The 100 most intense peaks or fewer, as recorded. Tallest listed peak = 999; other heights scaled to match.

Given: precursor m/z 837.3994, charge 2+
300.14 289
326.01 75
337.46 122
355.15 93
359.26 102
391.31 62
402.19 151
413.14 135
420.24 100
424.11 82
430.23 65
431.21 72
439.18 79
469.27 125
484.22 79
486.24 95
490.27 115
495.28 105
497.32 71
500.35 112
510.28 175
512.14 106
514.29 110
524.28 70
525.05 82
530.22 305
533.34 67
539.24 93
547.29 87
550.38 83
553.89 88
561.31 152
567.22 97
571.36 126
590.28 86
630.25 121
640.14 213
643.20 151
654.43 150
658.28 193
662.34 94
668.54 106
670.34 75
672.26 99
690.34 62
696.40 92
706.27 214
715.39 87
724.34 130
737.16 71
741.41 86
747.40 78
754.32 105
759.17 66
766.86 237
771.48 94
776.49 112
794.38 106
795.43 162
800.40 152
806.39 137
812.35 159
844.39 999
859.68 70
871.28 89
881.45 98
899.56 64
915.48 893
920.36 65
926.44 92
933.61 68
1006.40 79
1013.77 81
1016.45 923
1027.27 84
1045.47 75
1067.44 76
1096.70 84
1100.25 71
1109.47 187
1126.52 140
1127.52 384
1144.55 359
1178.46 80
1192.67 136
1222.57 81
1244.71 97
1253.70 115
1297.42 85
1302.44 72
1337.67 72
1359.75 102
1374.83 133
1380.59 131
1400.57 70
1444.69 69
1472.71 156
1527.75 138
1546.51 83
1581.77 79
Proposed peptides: {"SPDMVQTAPWADDIK": "99%"}
Mods: none
Molecular formula: C73H112N18O25S
Monoisotopic mass: 1672.7767 Da
Error: +4.5 ppm
Bonds covered: 10 of 14
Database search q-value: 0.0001
Measured neutral mass: 1672.784 Da
Stretches of unproven order: S1-D3, D12-I14
Labelled peaks: b3 = 300.14 | b4-18 = 413.14 | b4 = 431.21 | y4 = 490.27 | b5-18 = 512.14 | b5 = 530.22 | y5 = 561.31 | a6 = 630.25 | b6 = 658.28 | b7-18 = 741.41 | y6 = 747.40 | b8-18 = 812.35 | y7 = 844.39 | y8 = 915.48 | y9 = 1016.45 | y10-18 = 1126.52 | y10-17 = 1127.52 | y10 = 1144.55 | y13-17 = 1472.71 | b14 = 1527.75

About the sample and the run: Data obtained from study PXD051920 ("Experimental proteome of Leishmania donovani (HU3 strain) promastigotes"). organism=Leishmania donovani. Recorded for this sample: strain: HU3; material: promastigote cells; time: mid-logarithmic growth phase; medium: RPMI with 10% fetal bovine serum and hemin. Proteins were cut into peptides with trypsin. Instrument used: LTQ Orbitrap Velos. The fragment scans are low resolution (about ±0.5 m/z).